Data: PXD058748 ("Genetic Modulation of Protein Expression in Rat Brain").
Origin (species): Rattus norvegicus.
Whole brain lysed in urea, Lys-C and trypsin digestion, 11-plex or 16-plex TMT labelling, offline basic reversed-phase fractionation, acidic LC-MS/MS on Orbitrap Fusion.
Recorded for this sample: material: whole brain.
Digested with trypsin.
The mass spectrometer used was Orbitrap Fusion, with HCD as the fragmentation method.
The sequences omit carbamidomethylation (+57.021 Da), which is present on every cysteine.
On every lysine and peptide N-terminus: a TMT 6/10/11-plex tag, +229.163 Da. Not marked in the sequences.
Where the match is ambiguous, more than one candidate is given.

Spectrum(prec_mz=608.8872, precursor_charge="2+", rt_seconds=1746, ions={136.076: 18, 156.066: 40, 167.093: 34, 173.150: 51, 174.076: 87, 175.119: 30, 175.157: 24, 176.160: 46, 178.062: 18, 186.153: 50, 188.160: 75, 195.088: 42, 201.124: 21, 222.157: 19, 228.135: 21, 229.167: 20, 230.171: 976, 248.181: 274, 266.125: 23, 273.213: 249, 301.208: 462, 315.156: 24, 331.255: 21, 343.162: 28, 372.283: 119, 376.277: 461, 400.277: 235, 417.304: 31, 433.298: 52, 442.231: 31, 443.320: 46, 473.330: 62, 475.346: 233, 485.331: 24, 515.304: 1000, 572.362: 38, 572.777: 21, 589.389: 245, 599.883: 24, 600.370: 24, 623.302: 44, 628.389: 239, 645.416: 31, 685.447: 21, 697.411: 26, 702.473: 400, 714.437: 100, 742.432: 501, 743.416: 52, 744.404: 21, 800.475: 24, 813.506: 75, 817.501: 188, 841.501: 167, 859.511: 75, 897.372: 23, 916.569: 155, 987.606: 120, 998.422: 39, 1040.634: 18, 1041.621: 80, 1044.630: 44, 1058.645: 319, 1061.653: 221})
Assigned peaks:
376.277  y1 +K
475.346  y2 +V
589.389  y3 +N
702.473  y4 +L
817.501  y5 +D
916.569  y6 +V
301.208  b1 +A
400.277  b2 +V
515.304  b3 +D
628.389  b4 +L
742.432  b5 +N
841.501  b6 +V
572.362  y3-NH3
685.447  y4-NH3
800.475  y5-NH3
273.213  a1
372.283  a2
714.437  a5
813.506  a6
599.883  precursor-H2O^2
600.370  precursor-NH3^2
228.135  int. LN
343.162  int. DLN
442.231  int. VDLN
230.171  tag ion
Rank 1: AVDLNVK (firm, 99%)
PTMs: only the fixed ones
Chemical formula: C49[13C]8H99N11[15N]2O15
Bonds covered: 6 of 6
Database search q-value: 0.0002
Protein: Mitochondrial intermediate peptidase (Mipep, Q01992)
Residues: 203-209
Protein's organism: Rattus norvegicus
Neutral mass: 1215.760 Da
Order taken from the database: none